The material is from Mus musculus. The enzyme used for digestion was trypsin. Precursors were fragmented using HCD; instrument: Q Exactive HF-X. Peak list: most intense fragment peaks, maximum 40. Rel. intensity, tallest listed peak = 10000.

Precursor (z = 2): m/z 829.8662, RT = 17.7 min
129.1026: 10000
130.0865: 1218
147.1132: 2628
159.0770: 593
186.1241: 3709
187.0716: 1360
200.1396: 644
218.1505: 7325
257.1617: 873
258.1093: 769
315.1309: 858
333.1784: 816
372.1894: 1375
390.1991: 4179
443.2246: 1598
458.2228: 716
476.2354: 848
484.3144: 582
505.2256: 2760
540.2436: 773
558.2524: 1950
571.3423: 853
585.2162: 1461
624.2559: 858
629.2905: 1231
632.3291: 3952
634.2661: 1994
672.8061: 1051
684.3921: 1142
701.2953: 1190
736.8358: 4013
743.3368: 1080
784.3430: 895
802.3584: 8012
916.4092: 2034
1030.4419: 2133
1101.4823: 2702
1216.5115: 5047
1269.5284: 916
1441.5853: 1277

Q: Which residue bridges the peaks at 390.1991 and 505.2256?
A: Observed difference: 115.0265. Matching residue: asparagine (N) with deamidation. Residue mass: 115.0269.

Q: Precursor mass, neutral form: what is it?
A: 1657.718 Da, the result of (m/z minus 1.00728) times 2.

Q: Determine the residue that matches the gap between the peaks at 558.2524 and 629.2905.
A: The difference is 71.0381, which corresponds to alanine (A), residue mass 71.0371.

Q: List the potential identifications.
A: ADAGKDANNPAEN(+0.98)GDAK (0.99)

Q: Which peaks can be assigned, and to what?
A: y1-H2O = 129.1026, y1-NH3 = 130.0865, y1 = 147.1132, a2 = 159.0770, internal GK = 186.1241, b2 = 187.0716, y2-H2O = 200.1396, y2 = 218.1505, internal AGK = 257.1617, b3 = 258.1093, b4 = 315.1309, y3 = 333.1784, y4-H2O = 372.1894, y4 = 390.1991, b5 = 443.2246, y5 = 505.2256, b6-H2O = 540.2436, b6 = 558.2524, internal PAEN(+0.98)GD = 585.2162, b7 = 629.2905, y6 = 634.2661, y13²⁺ = 672.8061, y15²⁺ = 736.8358, b8 = 743.3368, y8-H2O = 784.3430, y8 = 802.3584, y9 = 916.4092, y10 = 1030.4419, y11 = 1101.4823, y12 = 1216.5115, b13 = 1269.5284, b15 = 1441.5853

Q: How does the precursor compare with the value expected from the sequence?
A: Against the calculated m/z of 829.8663, the error is -0.1 ppm.

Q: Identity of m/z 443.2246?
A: The ion at m/z 443.2246 is b5, corresponding to the first 5 residues (ADAGK), charge 1+.

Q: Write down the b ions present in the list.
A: b2, b3, b4, b5, b6, b7, b8, b13 and b15.